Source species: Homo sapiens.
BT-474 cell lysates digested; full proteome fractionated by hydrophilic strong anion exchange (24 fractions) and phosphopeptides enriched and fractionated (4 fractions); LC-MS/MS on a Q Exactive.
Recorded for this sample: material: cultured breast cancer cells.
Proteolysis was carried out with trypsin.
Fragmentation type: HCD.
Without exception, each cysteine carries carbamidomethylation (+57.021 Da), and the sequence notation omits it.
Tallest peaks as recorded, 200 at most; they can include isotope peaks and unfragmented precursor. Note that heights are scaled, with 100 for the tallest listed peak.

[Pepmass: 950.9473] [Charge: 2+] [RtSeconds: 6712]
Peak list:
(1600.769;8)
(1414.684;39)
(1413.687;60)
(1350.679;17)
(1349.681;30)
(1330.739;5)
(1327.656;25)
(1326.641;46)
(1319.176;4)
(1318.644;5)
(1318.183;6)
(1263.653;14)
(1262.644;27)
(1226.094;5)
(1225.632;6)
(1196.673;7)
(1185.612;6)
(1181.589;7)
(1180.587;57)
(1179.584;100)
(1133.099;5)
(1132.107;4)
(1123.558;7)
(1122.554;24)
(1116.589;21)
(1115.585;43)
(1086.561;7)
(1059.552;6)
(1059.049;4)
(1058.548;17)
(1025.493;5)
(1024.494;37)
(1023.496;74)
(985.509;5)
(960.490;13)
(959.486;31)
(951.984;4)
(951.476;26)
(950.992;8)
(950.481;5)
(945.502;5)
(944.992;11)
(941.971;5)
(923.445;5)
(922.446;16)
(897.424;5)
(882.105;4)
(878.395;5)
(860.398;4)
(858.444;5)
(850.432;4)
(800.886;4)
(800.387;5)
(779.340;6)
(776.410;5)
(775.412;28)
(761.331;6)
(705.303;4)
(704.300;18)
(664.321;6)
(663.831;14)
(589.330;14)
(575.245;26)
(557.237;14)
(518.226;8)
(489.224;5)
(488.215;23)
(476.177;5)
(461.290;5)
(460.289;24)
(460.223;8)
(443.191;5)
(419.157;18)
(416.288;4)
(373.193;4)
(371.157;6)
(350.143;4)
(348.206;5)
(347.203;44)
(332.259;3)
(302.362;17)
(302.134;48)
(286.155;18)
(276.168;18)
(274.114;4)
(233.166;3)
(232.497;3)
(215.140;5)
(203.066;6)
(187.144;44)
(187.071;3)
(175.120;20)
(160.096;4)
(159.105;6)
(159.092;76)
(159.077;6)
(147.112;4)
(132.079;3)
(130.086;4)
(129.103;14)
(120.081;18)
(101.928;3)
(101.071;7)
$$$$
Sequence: SDVWSFGVTM[+15.9949]WEIATR (prob. 99%)
Molecular formula: C86H125N21O26S | Precursor error: -1.3 ppm | Bond coverage: 14 of 15 | Protein: Tyrosine-protein kinase receptor UFO (AXL, P30530) | Observed mass: 1899.880 Da | Stretches of unproven order: S1-D2
Assignments: 175.120 y1; 276.168 y2; 347.203 y3; 460.289 y4; 589.330 y5; 775.412 y6; 922.446 y7; 1023.496 y8; 1122.554 y9; 1179.584 y10; 1326.641 y11; 663.831 y11++; 1413.687 y12; 800.387 y13++; 203.066 b2; 302.134 b3; 488.215 b4; 575.245 b5; 779.340 b7; 878.395 b8; 858.444 y7-CH4SO; 1115.585 y10-CH4SO; 1349.681 y12-CH4SO; 557.237 b5-H2O; 704.300 b6-H2O; 761.331 b7-H2O; 860.398 b8-H2O; 460.223 a4; 286.155 int. VW; 120.081 F immonium; 159.092 W immonium; 160.096 W immonium 13C; 348.206 y3 13C; 461.290 y4 13C; 705.303 b6-H2O 13C; 776.410 y6 13C; 800.886 y13++ 13C; 923.445 y7 13C; 1024.494 y8 13C; 1025.493 y8 13C2; 1116.589 y10-CH4SO 13C; 1123.558 y9 13C; 1180.587 y10 13C; 1181.589 y10 13C2; 1350.679 y12-CH4SO 13C; 1414.684 y12 13C